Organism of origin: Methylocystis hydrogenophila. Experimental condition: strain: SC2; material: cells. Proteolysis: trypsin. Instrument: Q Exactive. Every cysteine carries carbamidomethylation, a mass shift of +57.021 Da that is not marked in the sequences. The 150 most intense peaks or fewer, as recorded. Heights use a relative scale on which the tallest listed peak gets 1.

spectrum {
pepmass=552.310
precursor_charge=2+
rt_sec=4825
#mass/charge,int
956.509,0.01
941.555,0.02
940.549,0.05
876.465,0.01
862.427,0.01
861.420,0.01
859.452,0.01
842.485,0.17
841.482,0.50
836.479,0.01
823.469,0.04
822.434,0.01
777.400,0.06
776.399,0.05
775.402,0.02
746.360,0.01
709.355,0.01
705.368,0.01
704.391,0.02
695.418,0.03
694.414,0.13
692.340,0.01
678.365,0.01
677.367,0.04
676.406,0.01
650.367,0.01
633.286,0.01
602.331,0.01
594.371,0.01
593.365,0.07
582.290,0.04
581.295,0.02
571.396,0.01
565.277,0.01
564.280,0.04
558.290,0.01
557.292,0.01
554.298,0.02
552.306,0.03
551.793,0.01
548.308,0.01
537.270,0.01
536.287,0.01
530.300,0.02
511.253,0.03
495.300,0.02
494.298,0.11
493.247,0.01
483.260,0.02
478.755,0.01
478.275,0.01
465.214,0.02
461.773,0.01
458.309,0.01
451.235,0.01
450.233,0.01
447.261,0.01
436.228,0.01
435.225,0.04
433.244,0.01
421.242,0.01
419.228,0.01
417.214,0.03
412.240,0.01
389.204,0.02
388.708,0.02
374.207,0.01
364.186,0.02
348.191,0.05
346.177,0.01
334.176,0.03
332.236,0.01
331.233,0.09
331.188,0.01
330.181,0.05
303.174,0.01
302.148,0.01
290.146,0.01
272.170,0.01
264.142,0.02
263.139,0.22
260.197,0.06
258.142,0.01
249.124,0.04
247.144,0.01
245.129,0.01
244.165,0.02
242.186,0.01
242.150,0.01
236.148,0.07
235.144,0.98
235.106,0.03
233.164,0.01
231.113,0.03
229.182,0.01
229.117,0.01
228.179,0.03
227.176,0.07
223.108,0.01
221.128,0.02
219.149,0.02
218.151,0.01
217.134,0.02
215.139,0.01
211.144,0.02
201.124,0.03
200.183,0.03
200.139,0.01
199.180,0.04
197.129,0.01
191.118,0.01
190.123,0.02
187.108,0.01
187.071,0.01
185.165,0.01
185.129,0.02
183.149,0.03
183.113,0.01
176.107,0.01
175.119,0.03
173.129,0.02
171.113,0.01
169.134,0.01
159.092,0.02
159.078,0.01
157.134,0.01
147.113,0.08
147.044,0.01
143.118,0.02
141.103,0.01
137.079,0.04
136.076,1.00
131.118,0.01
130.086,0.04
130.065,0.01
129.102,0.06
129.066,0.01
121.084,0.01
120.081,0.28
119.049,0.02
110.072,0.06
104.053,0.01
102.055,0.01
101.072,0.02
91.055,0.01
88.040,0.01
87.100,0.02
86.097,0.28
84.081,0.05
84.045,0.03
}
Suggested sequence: YVFTVYALK
P(correct): 99%
Formula: C56H82N10O13; Precursor neutral mass: 1102.605 Da; Residues whose order the peaks leave open: none
Fragment annotation: 84.08 Imm-K-NH3 | 86.10 Imm-L/I | 87.10 Imm-L/I isotope | 120.08 Imm-F | 121.08 Imm-F isotope | 129.10 y1-H2O+ | 130.09 y1-NH3+ | 136.08 Imm-Y | 137.08 Imm-Y isotope | 147.11 y1+ | 157.13 AL-CO internal | 173.13 TV-CO internal | 183.11 TV-H2O internal | 185.13 AL internal | 201.12 TV internal | 219.15 VF-CO internal | 221.13 FT-CO internal | 231.11 FT-H2O internal | 235.11 YA internal | 235.14 a2+ | 236.15 a2+ isotope | 242.19 y2-H2O+ | 245.13 b2-H2O+ | 247.14 VF internal | 249.12 FT internal | 260.20 y2+ | 263.14 b2+ | 264.14 b2+ isotope | 330.18 VFT-H2O internal | 331.19 VFT-H2O internal isotope | 331.23 y3+ | 332.24 y3+ isotope | 334.18 VYA internal | 346.18 TVY-H2O internal | 348.19 VFT internal | 364.19 TVY internal | 412.24 y7-H2O++ | 421.24 y7++ | 435.23 TVYA internal | 436.23 TVYA internal isotope | 447.26 VFTV internal | 461.77 y8-H2O++ | 483.26 a4+ | 493.25 b4-H2O+ | 494.30 y4+ | 495.30 y4+ isotope | 511.25 b4+ | 552.31 precursor++ | 593.37 y5+ | 594.37 y5+ isotope | 676.41 y6-H2O+ | 694.41 y6+ | 695.42 y6+ isotope | 823.47 y7-H2O+ | 841.48 y7+ | 842.49 y7+ isotope | 940.55 y8+ | 941.56 y8+ isotope